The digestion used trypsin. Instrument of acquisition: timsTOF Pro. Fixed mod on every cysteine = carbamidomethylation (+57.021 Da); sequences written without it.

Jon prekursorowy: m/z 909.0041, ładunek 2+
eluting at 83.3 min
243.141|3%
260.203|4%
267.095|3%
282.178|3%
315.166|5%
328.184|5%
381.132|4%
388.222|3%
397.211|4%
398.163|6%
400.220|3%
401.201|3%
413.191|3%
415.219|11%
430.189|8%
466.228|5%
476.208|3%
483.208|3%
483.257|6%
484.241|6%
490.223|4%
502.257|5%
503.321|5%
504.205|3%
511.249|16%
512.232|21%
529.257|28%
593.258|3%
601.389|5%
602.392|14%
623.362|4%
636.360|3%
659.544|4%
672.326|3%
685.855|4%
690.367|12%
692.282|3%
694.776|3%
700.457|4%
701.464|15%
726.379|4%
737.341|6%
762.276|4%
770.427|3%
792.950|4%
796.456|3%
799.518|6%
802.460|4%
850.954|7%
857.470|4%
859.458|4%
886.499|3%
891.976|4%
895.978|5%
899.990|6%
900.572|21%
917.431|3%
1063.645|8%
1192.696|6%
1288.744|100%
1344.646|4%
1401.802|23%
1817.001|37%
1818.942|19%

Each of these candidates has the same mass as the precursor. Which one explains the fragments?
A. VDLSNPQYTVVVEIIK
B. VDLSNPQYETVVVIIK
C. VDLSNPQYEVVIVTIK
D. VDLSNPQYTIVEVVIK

Best fit: A

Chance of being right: 0.99
Fragment annotation: y11+ at 1288.744, prec+ at 1817.001, b5+ at 529.257, y8+ at 900.572, b5-NH3+ at 512.232, b5-H2O+ at 511.249, b4+ at 415.219, y9+ at 1063.645, int. DLSN at 430.189, y15-NH3++ at 850.954, b7-NH3+ at 737.341, y7+ at 799.518, prec-H2O++ at 899.990, int. LSN at 315.166, y5+ at 601.389, b3+ at 328.184, y14-H2O++ at 792.950, b4-H2O+ at 397.211, y15++ at 859.458, y6+ at 700.457, int. PQYT at 490.223, b8+ at 917.431, y11-NH3++ at 636.360